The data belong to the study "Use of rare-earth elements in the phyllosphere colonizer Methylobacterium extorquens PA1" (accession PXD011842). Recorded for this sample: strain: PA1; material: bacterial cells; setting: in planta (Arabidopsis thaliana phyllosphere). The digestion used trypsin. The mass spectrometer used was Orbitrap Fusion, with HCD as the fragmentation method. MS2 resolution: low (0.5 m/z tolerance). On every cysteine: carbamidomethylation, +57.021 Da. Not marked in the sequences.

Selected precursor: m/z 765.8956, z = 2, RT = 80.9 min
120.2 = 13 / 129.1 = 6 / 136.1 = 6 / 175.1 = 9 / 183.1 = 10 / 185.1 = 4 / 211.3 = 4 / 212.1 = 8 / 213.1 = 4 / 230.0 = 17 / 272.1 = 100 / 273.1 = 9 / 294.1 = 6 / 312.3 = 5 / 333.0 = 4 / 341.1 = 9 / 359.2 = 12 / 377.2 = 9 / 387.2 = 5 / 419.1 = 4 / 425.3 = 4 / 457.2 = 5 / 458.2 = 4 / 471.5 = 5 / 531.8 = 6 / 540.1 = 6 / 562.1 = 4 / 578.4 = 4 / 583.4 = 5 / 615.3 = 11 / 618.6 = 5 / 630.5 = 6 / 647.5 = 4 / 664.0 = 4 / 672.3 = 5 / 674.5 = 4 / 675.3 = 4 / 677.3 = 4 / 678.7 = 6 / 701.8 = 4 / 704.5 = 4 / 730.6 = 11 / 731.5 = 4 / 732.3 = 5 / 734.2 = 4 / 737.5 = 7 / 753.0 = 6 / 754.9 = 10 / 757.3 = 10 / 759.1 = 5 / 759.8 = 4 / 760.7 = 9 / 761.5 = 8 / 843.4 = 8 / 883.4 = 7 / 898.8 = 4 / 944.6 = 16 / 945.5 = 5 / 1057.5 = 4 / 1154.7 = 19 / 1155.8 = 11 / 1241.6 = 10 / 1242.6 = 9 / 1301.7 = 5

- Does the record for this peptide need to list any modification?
  No, none to report.

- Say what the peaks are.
  120.2 -> immonium F, 175.1 -> y1, 212.1 -> b2-H2O, 230.0 -> b2, 272.1 -> y2, 359.2 -> b3-H2O, 377.2 -> b3, 387.2 -> y3, 457.2 -> b4-NH3, 615.3 -> y5, 730.6 -> y6, 731.5 -> y6 isotope, 843.4 -> y7, 944.6 -> y8, 945.5 -> y8 isotope, 1057.5 -> y9, 1154.7 -> y10, 1155.8 -> y10 isotope, 1241.6 -> b11-H2O, 1301.7 -> y11

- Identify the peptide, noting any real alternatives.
  1. QTFPITLDLDDPR (confidence 99%)

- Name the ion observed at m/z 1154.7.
  The peak at m/z 1154.7 is assigned to y10, which represents the last 10 residues (PITLDLDDPR), charge 1+.

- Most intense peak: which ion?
  m/z 272.1 = y2; the last 2 residues (PR), charge 1+.

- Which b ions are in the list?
  b2 and b3.

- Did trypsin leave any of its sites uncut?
  No missed sites.